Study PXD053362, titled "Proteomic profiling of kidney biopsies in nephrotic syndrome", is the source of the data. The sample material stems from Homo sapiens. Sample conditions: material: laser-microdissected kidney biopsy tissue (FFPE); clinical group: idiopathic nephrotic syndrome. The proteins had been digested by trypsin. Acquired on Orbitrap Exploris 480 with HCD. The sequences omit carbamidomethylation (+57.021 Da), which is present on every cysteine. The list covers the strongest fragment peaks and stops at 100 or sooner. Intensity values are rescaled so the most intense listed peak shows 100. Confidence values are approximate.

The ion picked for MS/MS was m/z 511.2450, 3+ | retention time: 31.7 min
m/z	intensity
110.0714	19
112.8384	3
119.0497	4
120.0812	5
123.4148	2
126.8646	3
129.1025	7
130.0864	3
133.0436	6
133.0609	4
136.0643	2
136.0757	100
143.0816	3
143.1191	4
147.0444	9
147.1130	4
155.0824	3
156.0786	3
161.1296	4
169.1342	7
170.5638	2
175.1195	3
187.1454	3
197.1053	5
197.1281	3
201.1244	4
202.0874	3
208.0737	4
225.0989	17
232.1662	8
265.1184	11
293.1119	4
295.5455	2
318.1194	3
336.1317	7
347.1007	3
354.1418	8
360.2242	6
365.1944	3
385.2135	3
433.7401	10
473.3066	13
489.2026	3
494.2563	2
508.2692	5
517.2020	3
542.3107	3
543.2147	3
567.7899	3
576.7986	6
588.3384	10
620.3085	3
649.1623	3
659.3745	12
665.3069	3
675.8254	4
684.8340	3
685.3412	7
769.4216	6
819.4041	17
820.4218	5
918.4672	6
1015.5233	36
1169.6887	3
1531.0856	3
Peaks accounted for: no assignments
Rank 1: no reliable match